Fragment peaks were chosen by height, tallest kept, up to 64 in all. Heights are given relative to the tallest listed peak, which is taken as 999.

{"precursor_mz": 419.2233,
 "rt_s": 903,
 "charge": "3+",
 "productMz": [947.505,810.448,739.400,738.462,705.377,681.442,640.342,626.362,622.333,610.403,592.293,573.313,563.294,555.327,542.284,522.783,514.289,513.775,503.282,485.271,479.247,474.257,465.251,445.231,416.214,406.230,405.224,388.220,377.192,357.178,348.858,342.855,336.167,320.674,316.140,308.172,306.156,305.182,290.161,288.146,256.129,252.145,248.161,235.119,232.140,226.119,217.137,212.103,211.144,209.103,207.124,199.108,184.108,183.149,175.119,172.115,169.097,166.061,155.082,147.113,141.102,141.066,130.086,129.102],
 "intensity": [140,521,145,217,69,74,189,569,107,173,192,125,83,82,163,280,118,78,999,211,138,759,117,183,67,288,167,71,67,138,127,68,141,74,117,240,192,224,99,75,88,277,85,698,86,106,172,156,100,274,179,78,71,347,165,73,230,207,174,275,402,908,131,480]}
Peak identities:
* 129.102 = y1-H2O+
* 130.086 = y1-NH3+
* 141.066 = b1+
* 141.102 = AP-CO internal
* 147.113 = y1+
* 169.097 = AP internal
* 184.108 = a2+
* 199.108 = PT internal
* 207.124 = PH-CO internal
* 209.103 = HA internal
* 212.103 = b2+
* 235.119 = PH internal
* 248.161 = y2+
* 252.145 = y5++
* 256.129 = PTG internal
* 305.182 = y3+
* 306.156 = APH internal
* 308.172 = HAV internal
* 320.674 = y6++
* 336.167 = HPT internal
* 348.858 = y10+++
* 357.178 = PTGT internal
* 377.192 = b7++
* 388.220 = y4-H2O+
* 405.224 = PHAV internal
* 406.230 = y4+
* 445.231 = HAVH internal
* 465.251 = y9-H2O++
* 474.257 = y9++
* 485.271 = y5-H2O+
* 503.282 = y5+
* 513.775 = y10-H2O++
* 522.783 = y10++
* 542.284 = PHAVH internal
* 622.333 = y6-H2O+
* 640.342 = y6+
* 810.448 = y8+
* 947.505 = y9+
Ranked matches:
1. (+43.01)-PAPHAVHPTGTK | 0.99
Modifications: carbamylation on the N-terminus; Monoisotopic mass: 1254.6469 Da; Mass error: +0.9 ppm; Bond coverage: 10 of 11; Protein match: Solute carrier family 66 member 2 (SLC66A2, Q8N2U9); Protein positions: 258-269; Protein's organism: Homo sapiens

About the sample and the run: The sample derives from Homo sapiens. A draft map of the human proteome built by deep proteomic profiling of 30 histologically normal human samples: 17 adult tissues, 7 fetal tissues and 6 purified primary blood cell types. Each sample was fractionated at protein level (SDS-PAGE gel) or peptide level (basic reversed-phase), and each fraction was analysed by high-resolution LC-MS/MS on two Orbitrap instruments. Conditions of this sample: clinical group: histologically normal; time: adult; material: CD4+ T cells; extract: basic reversed-phase peptide fractionation; method: basic reversed-phase fractionation, LTQ Orbitrap Elite; fraction: 21. Digested with trypsin. Fragment ions were generated by HCD.